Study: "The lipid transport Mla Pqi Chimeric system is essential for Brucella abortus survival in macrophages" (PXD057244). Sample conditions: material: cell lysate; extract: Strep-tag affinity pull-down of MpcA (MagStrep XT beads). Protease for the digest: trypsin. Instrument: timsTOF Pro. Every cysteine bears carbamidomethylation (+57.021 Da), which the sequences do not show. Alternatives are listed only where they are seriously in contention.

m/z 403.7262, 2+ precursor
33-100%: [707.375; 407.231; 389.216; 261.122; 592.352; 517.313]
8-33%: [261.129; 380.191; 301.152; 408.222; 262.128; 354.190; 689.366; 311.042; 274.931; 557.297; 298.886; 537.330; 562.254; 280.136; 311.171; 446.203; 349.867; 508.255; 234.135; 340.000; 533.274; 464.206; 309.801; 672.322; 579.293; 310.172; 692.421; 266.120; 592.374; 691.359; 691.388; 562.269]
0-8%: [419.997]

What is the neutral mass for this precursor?
(m/z − 1.00728) × 2 = 805.438 Da.

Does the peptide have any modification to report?
Negative.

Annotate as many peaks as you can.
301.152 -> DGK internal, 310.172 -> y2, 354.190 -> y6(2+), 407.231 -> y3, 517.313 -> y4-H2O, 592.352 -> y5, 689.366 -> y6-H2O, 707.375 -> y6

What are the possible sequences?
{"VDGKPYK": "95%"}

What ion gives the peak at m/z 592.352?
At m/z 592.352 the ion is y5, which denotes the last 5 residues (GKPYK), charge 1+.

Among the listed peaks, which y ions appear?
y2, y3, y5 and y6.

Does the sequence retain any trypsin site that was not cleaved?
It has none.